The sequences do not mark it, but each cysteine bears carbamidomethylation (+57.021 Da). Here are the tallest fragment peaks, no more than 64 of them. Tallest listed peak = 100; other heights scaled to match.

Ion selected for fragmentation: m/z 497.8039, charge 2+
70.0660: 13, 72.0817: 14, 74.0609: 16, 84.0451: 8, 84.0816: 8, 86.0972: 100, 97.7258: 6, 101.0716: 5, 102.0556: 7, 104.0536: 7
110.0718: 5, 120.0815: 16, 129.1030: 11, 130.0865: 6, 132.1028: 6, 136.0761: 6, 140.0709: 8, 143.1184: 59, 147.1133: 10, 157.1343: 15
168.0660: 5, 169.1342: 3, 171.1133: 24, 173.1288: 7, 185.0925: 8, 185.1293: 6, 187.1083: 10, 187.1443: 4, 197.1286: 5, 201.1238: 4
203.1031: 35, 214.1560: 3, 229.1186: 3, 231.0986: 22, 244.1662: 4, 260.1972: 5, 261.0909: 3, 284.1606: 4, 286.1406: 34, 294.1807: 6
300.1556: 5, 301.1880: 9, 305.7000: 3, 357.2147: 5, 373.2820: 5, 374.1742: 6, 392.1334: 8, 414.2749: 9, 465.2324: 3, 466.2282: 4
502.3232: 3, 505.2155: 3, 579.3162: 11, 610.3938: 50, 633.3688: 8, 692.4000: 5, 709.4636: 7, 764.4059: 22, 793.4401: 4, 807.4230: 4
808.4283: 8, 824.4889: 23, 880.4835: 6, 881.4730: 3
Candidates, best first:
1. GLDVPVLGPK - confident, 99%
Modifications: none
Precursor error: +7.4 ppm
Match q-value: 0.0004
From protein: Calponin-homology (CH) domain-containing protein (NEMVEDRAFT_v1g88915, A7RPB8)
Protein positions: 136-145
Species: Nematostella vectensis
Measured neutral mass: 993.593 Da
Ion assignments: 70.0660 (imm. P) | 72.0817 (imm. V) | 84.0816 (imm. K-NH3) | 86.0972 (imm. L/I) | 129.1030 (y1-H2O+) | 130.0865 (y1-NH3+) | 143.1184 (a2+) | 147.1133 (y1+) | 169.1342 (int. VP-CO) | 171.1133 (b2+) | 197.1286 (int. VP) | 201.1238 (int. LD-CO) | 229.1186 (int. LD) | 244.1662 (y2+) | 284.1606 (y3-NH3+) | 286.1406 (b3+) | 301.1880 (y3+) | 305.7000 (y6++) | 414.2749 (y4+) | 610.3938 (y6+) | 709.4636 (y7+) | 824.4889 (y8+)
Probable second peptide in the scan: TEMMELLK (2+, m/z 497.75): 231.0986 (b2+) | 260.1972 (y2+) | 373.2820 (y3+) | 502.3232 (y4+) | 633.3688 (y5+) | 764.4059 (y6+)

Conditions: Derived from Nematostella vectensis. Conditions of this sample: material: whole polyps (3 females pooled); strain: North Carolina population; treatment: control (20 °C, normal conditions). Peptides were generated by digestion with trypsin. Fragmentation by HCD; spectra measured on Q Exactive.